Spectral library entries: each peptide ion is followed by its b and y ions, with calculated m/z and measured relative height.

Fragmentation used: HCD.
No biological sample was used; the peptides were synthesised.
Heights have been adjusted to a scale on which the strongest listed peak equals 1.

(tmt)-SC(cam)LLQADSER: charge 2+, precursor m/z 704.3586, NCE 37
	175.12 : 0.60 "y_1"
	304.16 : 0.05 "y_2"
	317.20 : 0.16 "b_1"
	391.19 : 1.00 "y_3"
	477.23 : 0.30 "b_2"
	506.22 : 0.06 "y_4"
	577.26 : 0.08 "y_5"
	590.32 : 0.45 "b_3"
	703.40 : 0.38 "b_4"
	705.32 : 0.09 "y_6"
	818.40 : 0.12 "y_7"
	831.46 : 0.23 "b_5"
	902.50 : 0.08 "b_6"
	931.48 : 0.07 "y_8"
	1017.52 : 0.28 "b_7"
	1091.52 : 0.09 "y_9"
	1104.56 : 0.04 "b_8"
	1233.60 : 0.08 "b_9"

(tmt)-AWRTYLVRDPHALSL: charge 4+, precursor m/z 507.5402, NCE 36
	110.07 : 0.15 "imm H"
	132.10 : 0.22 "y_1"
	219.13 : 0.24 "y_2"
	301.21 : 0.01 "b_1"
	322.20 : 0.04 "b_3^2+"
	425.92 : 0.02 "b_8^3+"
	464.26 : 0.59 "b_9^3+"
	487.29 : 0.01 "b_2"
	496.62 : 0.17 "b_10^3+"
	510.80 : 0.02 "b_6^2+"
	542.30 : 1.00 "b_11^3+"
	565.98 : 0.77 "b_12^3+"
	603.68 : 0.23 "b_13^3+"
	632.69 : 0.09 "b_14^3+"
	637.37 : 0.01 "y_6"
	638.38 : 0.04 "b_8^2+"
	695.89 : 0.22 "b_9^2+"
	812.95 : 0.05 "b_11^2+"
	848.47 : 0.02 "b_12^2+"

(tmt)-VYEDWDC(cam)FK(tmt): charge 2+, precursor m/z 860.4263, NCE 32
	329.24 : 0.79 "b_1"
	376.28 : 0.45 "y_1"
	492.30 : 0.29 "b_2"
	523.34 : 0.20 "y_2"
	621.34 : 0.29 "b_3"
	683.37 : 0.92 "y_3"
	736.37 : 1.00 "b_4"
	798.40 : 0.30 "y_4"
	922.45 : 0.13 "b_5"
	984.48 : 0.70 "y_5"
	1037.48 : 0.65 "b_6"
	1099.51 : 0.26 "y_6"
	1197.51 : 0.14 "b_7"
	1228.55 : 0.20 "y_7"
	1344.58 : 0.10 "b_8"
	1391.61 : 0.56 "y_8"

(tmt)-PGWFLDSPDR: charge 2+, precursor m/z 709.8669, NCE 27
	175.12 : 0.24 "y_1"
	384.24 : 0.03 "b_2"
	387.20 : 0.03 "y_3"
	474.23 : 1.00 "y_4"
	570.32 : 0.04 "b_3"
	589.26 : 0.02 "y_5"
	717.39 : 0.03 "b_4"
	830.48 : 0.01 "b_5"
	945.50 : 0.32 "b_6"
	1032.54 : 0.03 "b_7"
	1244.61 : 0.05 "b_9"

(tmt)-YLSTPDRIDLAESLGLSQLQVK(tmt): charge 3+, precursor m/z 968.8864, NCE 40
	376.28 : 1.00 "y_1"
	393.23 : 0.26 "b_1"
	475.34 : 0.30 "y_2"
	506.32 : 0.18 "b_2"
	593.35 : 0.11 "b_3"
	603.40 : 0.26 "y_3"
	645.85 : 0.34 "b_9^2+"
	694.40 : 0.24 "b_4"
	702.39 : 0.07 "b_10^2+"
	716.49 : 0.17 "y_4"
	751.44 : 0.05 "y_12^2+"
	802.43 : 0.13 "b_12^2+"
	845.95 : 0.13 "b_13^2+"
	902.49 : 0.06 "b_14^2+"
	906.48 : 0.14 "b_6"
	931.00 : 0.27 "b_15^2+"
	987.54 : 0.08 "b_16^2+"
	1000.09 : 0.06 "y_16^2+"
	1031.06 : 0.08 "b_17^2+"
	1095.09 : 0.08 "b_18^2+"
	1101.68 : 0.07 "y_8"
	1290.69 : 0.13 "b_9"

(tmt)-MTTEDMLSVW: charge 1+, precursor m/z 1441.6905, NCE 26
	361.21 : 0.07 "b_1"
	462.26 : 0.07 "b_2"
	563.31 : 0.03 "b_3"
	692.35 : 0.17 "b_4"
	807.38 : 0.72 "b_5"
	938.42 : 0.57 "b_6"
	1051.50 : 1.00 "b_7"
	1138.53 : 0.94 "b_8"
	1237.60 : 1.00 "b_9"

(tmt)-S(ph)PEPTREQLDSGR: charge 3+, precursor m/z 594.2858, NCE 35
	175.12 : 0.18 "y_1"
	232.14 : 0.02 "y_2"
	319.17 : 1.00 "y_3"
	397.17 : 0.50 "b_1"
	434.20 : 0.11 "y_4"
	480.75 : 0.02 "y_8^2+"
	489.24 : 0.03 "b_6^2+"
	531.27 : 0.02 "y_9^2+"
	547.28 : 0.12 "y_5"
	553.76 : 0.02 "b_7^2+"
	579.80 : 0.94 "y_10^2+"
	617.79 : 0.03 "b_8^2+"
	623.26 : 0.26 "b_3"
	644.32 : 0.03 "y_11^2+"
	675.34 : 0.12 "y_6"
	692.84 : 0.90 "y_12^2+"
	731.84 : 0.20 "b_10^2+"
	803.87 : 0.01 "b_12^2+"
	804.38 : 0.10 "y_7"

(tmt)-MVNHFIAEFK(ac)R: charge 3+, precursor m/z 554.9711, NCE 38
	175.12 : 0.14 "y_1"
	345.22 : 0.04 "y_2"
	356.19 : 0.62 "b_4^2+"
	361.21 : 0.09 "b_1"
	429.73 : 0.11 "b_5^2+"
	460.28 : 0.15 "b_2"
	486.27 : 0.03 "b_6^2+"
	492.29 : 0.13 "y_3"
	521.79 : 0.02 "b_7^2+"
	545.30 : 0.01 "y_8^2+"
	574.32 : 1.00 "b_3"
	586.31 : 0.02 "b_8^2+"
	621.34 : 0.11 "y_4"
	692.37 : 0.53 "y_5"
	711.38 : 0.24 "b_4"
	805.46 : 0.48 "y_6"
	952.53 : 0.16 "y_7"

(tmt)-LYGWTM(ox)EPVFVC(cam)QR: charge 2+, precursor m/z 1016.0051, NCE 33
	175.12 : 0.24 "y_1"
	303.18 : 0.12 "y_2"
	343.25 : 1.00 "b_1"
	463.21 : 0.18 "y_3"
	506.32 : 0.59 "b_2"
	562.28 : 0.12 "y_4"
	563.34 : 0.35 "b_3"
	709.35 : 0.18 "y_5"
	749.42 : 0.35 "b_4"
	850.47 : 0.24 "b_5"
	905.47 : 0.71 "y_7"
	1034.51 : 0.18 "y_8"
	1126.54 : 0.12 "b_7"
	1282.59 : 0.06 "y_10"

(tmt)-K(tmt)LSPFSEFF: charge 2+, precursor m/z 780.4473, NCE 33
	166.09 : 0.05 "y_1"
	313.15 : 0.14 "y_2"
	516.34 : 0.20 "b_5^2+"
	559.85 : 0.25 "b_6^2+"
	587.43 : 0.07 "b_1"
	624.37 : 1.00 "b_7^2+"
	697.91 : 0.34 "b_8^2+"
	700.51 : 0.04 "b_2"
	773.35 : 0.03 "y_6"
	787.54 : 0.09 "b_3"
	1031.67 : 0.02 "b_5"
	1118.70 : 0.02 "b_6"
	1247.74 : 0.05 "b_7"

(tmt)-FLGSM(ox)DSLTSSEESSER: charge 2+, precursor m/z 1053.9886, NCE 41
	175.12 : 0.58 "y_1"
	304.16 : 0.07 "y_2"
	377.24 : 1.00 "b_1"
	391.19 : 0.08 "y_3"
	478.23 : 0.30 "y_4"
	490.32 : 0.32 "b_2"
	547.34 : 0.20 "b_3"
	607.27 : 0.24 "y_5"
	634.38 : 0.19 "b_4"
	736.31 : 0.08 "y_6"
	823.34 : 0.10 "y_7"
	910.37 : 0.14 "y_8"
	1011.42 : 0.06 "y_9"
	1124.51 : 0.07 "y_10"
	1211.54 : 0.32 "y_11"
	1326.57 : 0.05 "y_12"

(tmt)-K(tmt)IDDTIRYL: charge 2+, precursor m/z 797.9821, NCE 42
	132.10 : 0.02 "y_1"
	295.17 : 0.11 "y_2"
	451.27 : 0.15 "y_3"
	465.79 : 0.86 "b_4^2+"
	516.31 : 0.46 "b_5^2+"
	564.35 : 0.17 "y_4"
	572.85 : 0.15 "b_6^2+"
	587.43 : 0.37 "b_1"
	650.90 : 0.18 "b_7^2+"
	665.40 : 1.00 "y_5"
	700.51 : 0.08 "b_2"
	732.43 : 0.04 "b_8^2+"
	780.43 : 0.63 "y_6"
	815.54 : 0.36 "b_3"
	895.45 : 0.09 "y_7"
	930.57 : 0.53 "b_4"
	1008.54 : 0.09 "y_8"
	1031.61 : 0.11 "b_5"
	1144.70 : 0.07 "b_6"

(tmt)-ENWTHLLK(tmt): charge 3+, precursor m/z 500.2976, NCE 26
	370.26 : 0.39 "y_4^2+"
	376.28 : 0.32 "y_1"
	420.78 : 0.02 "y_5^2+"
	449.22 : 1.00 "b_5^2+"
	473.26 : 0.02 "b_2"
	489.36 : 0.95 "y_2"
	505.77 : 0.59 "b_6^2+"
	562.31 : 0.14 "b_7^2+"
	602.44 : 0.52 "y_3"
	659.34 : 0.12 "b_3"
	739.50 : 0.14 "y_4"
	760.38 : 0.44 "b_4"
	897.44 : 0.08 "b_5"

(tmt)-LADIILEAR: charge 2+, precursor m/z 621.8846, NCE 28
	175.12 : 0.15 "y_1"
	246.16 : 1.00 "y_2"
	343.25 : 0.14 "b_1"
	375.20 : 0.02 "y_3"
	414.29 : 0.06 "b_2"
	488.28 : 0.02 "y_4"
	529.32 : 0.38 "b_3"
	601.37 : 0.02 "y_5"
	642.40 : 0.09 "b_4"
	714.45 : 0.33 "y_6"
	755.49 : 0.15 "b_5"
	829.48 : 0.04 "y_7"
	868.57 : 0.08 "b_6"
	900.51 : 0.10 "y_8"
	997.61 : 0.40 "b_7"
	1068.65 : 0.05 "b_8"